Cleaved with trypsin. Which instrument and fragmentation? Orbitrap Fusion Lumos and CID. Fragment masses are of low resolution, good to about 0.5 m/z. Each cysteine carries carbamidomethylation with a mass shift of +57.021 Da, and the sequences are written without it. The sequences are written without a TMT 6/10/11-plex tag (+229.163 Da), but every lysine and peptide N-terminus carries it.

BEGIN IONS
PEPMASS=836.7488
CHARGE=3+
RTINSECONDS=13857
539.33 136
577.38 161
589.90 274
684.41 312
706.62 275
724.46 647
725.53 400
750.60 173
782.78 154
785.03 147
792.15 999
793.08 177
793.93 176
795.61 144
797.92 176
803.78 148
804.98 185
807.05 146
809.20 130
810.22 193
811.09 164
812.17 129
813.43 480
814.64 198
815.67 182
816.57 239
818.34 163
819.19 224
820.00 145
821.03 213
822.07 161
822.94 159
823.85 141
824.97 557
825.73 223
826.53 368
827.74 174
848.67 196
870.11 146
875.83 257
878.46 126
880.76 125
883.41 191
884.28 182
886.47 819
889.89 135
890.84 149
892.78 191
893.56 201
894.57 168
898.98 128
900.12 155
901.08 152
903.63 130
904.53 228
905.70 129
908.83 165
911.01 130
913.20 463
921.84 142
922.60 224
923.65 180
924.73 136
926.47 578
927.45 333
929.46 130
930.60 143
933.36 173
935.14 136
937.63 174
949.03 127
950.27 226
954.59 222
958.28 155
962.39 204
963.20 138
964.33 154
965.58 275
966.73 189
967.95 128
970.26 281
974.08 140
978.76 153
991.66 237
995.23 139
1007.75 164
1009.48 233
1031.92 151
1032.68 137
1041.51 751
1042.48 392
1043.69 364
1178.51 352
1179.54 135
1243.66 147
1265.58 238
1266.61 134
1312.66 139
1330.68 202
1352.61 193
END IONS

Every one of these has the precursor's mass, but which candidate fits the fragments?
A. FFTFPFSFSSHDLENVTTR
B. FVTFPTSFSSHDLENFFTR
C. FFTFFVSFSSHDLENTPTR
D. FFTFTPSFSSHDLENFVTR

Option B: FVTFPTSFSSHDLENFFTR.

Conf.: 99%
Assignments: 577.38 is b3 | 589.90 is y9 2+ | 684.41 is y5 | 724.46 is b4 | 750.60 is y12 2+ | 792.15 is b12 2+ | 813.43 is y6 | 848.67 is b13 2+ | 913.20 is b14 2+ | 922.60 is b6 | 926.47 is y7 | 927.45 is y7 13C | 970.26 is b15 2+ | 1009.48 is b7 | 1041.51 is y8 | 1042.48 is y8 13C | 1178.51 is y9 | 1179.54 is y9 13C | 1243.66 is b9 | 1265.58 is y10 | 1266.61 is y10 13C | 1330.68 is b10 | 1352.61 is y11